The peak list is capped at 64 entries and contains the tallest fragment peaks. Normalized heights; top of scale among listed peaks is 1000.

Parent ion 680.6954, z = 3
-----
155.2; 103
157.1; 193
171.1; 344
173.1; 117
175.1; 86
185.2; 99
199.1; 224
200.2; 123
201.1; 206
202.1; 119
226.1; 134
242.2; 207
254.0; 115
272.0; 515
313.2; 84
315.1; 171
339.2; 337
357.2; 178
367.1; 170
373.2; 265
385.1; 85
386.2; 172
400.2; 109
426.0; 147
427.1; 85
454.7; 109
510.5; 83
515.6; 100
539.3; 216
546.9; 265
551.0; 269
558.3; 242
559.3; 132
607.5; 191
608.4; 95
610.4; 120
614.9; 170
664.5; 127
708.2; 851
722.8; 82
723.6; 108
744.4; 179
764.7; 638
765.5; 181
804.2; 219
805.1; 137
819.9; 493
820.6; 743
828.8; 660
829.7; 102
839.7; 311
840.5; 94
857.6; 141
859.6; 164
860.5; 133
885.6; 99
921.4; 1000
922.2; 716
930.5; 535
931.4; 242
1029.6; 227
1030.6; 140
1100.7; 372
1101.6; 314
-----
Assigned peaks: 708.2: y14²⁺ | 828.8: y16²⁺ | 764.7: y15²⁺ | 930.5: y9 | 272.0: b3 | 1100.7: y11 | 1101.6: y11 iso1 | 551.0: y11²⁺ | 373.2: y3 | 558.3: y5 | 931.4: y9 iso1 | 1029.6: y10 | 201.1: b2 | 157.1: y1-H2O | 607.5: y12²⁺ | 744.4: y7 | 357.2: a4 or b7²⁺ | 367.1: b4-H2O | 1030.6: y10 iso1 | 664.5: y13²⁺ | 173.1: a2 | 515.6: y10²⁺ | 175.1: y1 | 385.1: b4
Likeliest peptide: EAAIQLSNIAVADAN[Deamidated]GKPTR
Confidence: fairly high
Runners-up: none in contention
Modified residues: deamidation on N15
Theoretical neutral mass: 2039.0647 Da
Precursor error: -0.2 ppm
Matched intensity: 45%
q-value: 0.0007
Taxon: Methylorubrum extorquens
Order not shown by the fragments: E1-A2, A12-D13, A14-N15, G16-K17, P18-T19

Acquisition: Sampled organism(s): Methylorubrum extorquens PA1. Protein cleavage by trypsin. Instrument = Orbitrap Fusion; fragmentation = HCD. Fragments were measured at unit resolution, so match them within 0.5 m/z.